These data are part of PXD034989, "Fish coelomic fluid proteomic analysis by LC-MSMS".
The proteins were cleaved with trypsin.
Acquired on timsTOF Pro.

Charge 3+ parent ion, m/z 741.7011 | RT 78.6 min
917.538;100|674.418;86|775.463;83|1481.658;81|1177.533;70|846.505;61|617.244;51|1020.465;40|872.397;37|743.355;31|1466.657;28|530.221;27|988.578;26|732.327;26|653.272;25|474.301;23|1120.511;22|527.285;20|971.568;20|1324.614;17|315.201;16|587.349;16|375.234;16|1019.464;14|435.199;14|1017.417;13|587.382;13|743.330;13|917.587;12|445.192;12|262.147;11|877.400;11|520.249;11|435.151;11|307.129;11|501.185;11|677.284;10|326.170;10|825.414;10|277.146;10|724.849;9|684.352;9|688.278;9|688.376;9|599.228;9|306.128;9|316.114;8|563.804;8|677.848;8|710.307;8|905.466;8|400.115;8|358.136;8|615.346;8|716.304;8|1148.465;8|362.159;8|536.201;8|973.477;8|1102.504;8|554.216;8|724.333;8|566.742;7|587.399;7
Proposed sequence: SSMEITEEGAEAAAATSLVISR
Certainty: fairly confident
Not ruled out: n/a
PTMs: none; Elemental formula: C91H155N25O37S; Explained intensity: 36%; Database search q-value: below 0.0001; Observed mass: 2222.081 Da
Annotated peaks: 262.147 y2 +SR, 375.234 y3 +I, 474.301 y4 +V, 587.382 y5 +L, 674.418 y6 +S, 775.463 y7 +T, 846.505 y8 +A, 917.538 y9 +A, 988.578 y10 +A, 435.151 b4, 530.221 b5-H2O, 1017.417 b10-H2O, 316.114 internal EEG